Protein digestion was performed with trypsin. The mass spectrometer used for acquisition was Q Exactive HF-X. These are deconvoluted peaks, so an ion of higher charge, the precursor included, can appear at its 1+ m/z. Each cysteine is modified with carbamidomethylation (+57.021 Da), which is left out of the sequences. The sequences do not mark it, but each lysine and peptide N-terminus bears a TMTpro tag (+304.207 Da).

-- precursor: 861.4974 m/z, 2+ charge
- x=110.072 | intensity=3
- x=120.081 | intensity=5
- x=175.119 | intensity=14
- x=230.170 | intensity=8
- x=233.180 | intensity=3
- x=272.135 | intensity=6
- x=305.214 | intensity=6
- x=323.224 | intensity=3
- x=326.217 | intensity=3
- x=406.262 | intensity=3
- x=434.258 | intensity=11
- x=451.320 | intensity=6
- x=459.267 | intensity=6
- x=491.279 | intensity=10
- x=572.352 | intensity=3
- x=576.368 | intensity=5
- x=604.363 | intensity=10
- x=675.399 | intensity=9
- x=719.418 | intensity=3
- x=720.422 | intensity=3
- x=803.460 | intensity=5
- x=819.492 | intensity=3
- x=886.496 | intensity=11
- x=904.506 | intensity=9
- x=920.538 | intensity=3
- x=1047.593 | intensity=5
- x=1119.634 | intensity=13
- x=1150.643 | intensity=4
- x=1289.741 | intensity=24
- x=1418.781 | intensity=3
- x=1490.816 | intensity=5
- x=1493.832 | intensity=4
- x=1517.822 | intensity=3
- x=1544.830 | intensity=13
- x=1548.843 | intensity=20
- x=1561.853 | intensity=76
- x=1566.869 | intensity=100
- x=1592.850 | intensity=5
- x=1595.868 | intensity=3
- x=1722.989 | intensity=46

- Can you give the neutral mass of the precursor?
  1720.980 Da. Working: subtract the proton mass 1.00728 from the m/z, then multiply by 2.

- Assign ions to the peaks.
  * 175.12 = y1
* 459.27 = y4
* 572.35 = y5
* 719.42 = y6
* 1047.59 = y9
* 434.26 = b1
* 491.28 = b2
* 604.36 = b3
* 675.40 = b4
* 803.46 = b5
* 904.51 = b6
* 1150.64 = b8
* 272.14 = y2-NH3
* 886.50 = b6-H2O
* 406.26 = a1
* 576.37 = a3
* 120.08 = imm. F
* 305.21 = tag ion

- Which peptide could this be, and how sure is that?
  EGIAQTVFLGLNR 0.99